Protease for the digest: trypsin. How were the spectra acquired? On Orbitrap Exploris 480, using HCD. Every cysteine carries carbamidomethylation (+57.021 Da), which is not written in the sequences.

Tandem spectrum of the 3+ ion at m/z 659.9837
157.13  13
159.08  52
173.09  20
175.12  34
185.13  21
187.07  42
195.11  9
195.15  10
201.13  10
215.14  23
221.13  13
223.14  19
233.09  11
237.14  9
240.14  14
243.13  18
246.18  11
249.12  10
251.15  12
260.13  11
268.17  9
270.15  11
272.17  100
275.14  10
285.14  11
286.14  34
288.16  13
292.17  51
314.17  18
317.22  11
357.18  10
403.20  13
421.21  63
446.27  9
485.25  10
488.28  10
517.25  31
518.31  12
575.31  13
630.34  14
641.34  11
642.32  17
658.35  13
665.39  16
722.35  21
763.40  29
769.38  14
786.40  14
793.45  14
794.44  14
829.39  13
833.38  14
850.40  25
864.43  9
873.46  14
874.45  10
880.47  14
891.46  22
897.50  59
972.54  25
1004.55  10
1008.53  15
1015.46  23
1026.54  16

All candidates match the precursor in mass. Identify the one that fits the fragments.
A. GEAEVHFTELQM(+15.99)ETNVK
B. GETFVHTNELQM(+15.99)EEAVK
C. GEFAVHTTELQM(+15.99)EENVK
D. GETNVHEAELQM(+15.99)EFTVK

Choice B (GETFVHTNELQM(+15.99)EEAVK). How many b and y ions does each candidate match? 2 for A, 9 for B, 2 for C and 2 for D.

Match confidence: 0.99
Assignments:
| m/z | ion |
|---|---|
| 159.08 | a2 |
| 187.07 | b2 |
| 246.18 | y2 |
| 260.13 | a3 |
| 288.16 | y5^2+ |
| 317.22 | y3 |
| 446.27 | y4 |
| 575.31 | y5 |
| 658.35 | y6-CH4SO |
| 722.35 | y6 |
| 786.40 | y7-CH4SO |
| 833.38 | y7-NH3 |
| 850.40 | y7 |
| 1015.46 | b9 |